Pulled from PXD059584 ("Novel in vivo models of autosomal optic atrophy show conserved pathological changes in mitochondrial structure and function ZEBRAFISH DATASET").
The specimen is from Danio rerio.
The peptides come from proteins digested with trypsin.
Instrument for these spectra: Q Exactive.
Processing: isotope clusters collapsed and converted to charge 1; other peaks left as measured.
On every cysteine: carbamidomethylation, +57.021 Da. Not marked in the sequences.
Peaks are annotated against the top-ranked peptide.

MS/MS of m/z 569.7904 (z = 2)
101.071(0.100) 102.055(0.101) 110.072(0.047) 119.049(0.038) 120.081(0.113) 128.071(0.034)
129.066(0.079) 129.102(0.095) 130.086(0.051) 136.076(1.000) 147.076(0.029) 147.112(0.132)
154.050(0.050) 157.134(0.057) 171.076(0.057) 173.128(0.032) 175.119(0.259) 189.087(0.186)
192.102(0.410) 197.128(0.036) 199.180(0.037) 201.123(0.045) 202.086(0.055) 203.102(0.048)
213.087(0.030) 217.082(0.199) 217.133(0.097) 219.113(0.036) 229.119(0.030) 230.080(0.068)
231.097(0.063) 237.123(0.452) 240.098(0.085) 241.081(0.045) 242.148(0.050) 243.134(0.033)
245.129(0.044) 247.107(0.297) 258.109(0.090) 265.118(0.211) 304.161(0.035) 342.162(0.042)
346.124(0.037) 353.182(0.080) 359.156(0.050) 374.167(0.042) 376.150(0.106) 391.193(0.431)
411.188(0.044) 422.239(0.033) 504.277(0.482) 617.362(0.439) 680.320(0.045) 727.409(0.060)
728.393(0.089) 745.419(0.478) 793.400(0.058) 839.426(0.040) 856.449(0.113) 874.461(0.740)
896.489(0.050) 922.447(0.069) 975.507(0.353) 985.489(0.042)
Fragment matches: 175.119: y1 +R; 304.161: y2 +E; 391.193: y3 +S; 504.277: y4 +I; 617.362: y5 +L; 745.419: y6 +Q; 874.461: y7 +E; 975.507: y8 +T; 265.118: b2 +YT; 374.167: y3-NH3; 727.409: y6-H2O; 728.393: y6-NH3; 856.449: y7-H2O; 247.107: b2-H2O; 376.150: b3-H2O; 237.123: a2; 173.128: int(IS-CO); 189.087: int(SE-CO); 201.123: int(IS); 203.102: int(TE-CO); 213.087: int(TE-H2O); 217.082: int(SE); 231.097: int(TE); 240.098: int(EQ-H2O); 242.148: int(QL); 258.109: int(EQ); 359.156: int(TEQ); 101.071: immonium Q; 102.055: immonium E; 136.076: immonium Y
Proposed peptides:
- YTEQLISER - firm
Mass error: -0.3 ppm | Intensity explained: 75% | Cleavages seen: 8 of 8 | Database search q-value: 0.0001 | Protein's organism: Danio rerio | Precursor neutral mass: 1137.566 Da | Order not shown by the fragments: none